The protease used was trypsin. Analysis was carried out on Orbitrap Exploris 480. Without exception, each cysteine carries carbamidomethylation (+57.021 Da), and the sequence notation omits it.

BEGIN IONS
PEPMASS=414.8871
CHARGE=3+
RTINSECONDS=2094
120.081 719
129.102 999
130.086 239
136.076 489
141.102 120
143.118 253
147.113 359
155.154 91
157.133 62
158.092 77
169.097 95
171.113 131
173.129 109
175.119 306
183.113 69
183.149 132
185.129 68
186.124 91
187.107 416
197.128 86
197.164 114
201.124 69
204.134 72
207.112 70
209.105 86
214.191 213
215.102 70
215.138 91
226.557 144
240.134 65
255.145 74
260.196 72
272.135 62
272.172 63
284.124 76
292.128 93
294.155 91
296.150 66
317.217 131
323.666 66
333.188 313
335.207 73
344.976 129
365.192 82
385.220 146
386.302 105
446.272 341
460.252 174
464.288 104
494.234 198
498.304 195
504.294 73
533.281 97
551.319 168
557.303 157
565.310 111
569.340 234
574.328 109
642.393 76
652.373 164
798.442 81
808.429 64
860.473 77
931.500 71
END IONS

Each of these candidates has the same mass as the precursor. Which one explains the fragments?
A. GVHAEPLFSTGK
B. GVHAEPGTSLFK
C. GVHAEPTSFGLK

Chosen: C (GVHAEPTSFGLK). Series b and y, matched ions: 7 for A, 7 for B and 10 for C.

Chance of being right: 99%
Matched peaks: 129.102 is a2 | 120.081 is immonium F | 147.113 is y1 | 446.272 is y4-H2O | 130.086 is y1-NH3 | 494.234 is b5 | 551.319 is y5 | 652.373 is y6 | 317.217 is y3 | 464.288 is y4 | 292.128 is internal-SFG | 294.155 is b3 | 365.192 is b4 | 260.196 is y2 | 296.150 is b6++